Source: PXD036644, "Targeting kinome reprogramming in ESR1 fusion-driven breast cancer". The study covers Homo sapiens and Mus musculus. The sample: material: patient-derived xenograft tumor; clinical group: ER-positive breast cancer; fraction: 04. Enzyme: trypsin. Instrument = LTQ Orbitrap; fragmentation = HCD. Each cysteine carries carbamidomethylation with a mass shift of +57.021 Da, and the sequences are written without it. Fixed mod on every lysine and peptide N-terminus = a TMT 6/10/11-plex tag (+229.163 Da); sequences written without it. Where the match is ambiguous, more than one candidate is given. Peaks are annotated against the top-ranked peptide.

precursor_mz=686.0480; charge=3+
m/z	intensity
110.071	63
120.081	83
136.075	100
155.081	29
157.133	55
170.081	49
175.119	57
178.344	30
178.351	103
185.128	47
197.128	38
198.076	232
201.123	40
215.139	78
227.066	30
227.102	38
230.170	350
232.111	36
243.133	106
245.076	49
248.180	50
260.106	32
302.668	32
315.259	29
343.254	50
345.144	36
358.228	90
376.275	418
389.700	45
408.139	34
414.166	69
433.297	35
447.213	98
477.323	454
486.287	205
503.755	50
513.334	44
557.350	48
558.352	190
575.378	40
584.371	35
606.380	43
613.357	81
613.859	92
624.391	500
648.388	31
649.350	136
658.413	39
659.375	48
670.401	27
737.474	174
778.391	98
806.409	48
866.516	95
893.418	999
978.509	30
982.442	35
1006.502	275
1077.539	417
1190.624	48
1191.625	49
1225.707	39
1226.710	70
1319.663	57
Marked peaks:
ion	m/z
immonium F	120.081
immonium Y	136.075
int(LA-CO)	157.133
int(LA)	185.128
int(LE-CO)	215.139
int(ED-H2O)	227.066
intact tag	230.170
int(LE)	243.133
int(ED)	245.076
b1	358.228
y1	376.275
int(YED)	408.139
y2	477.323
b2	486.287
y3-H2O	606.380
y3	624.391
b3	649.350
y4	737.474
b4	778.391
y5	866.516
b5	893.418
a6	978.509
b6	1006.502
b7	1077.539
b8	1190.624
b8 isotope	1191.625
b9	1319.663
Proposed sequence: QQYEDLALEIFTK - confident
Elemental formula: C89[13C]8H152N18[15N]2O28; Calculated monoisotopic mass: 2055.1294 Da; Intensity explained: 70%; Bonds covered: 12 of 12; Observed mass: 2055.122 Da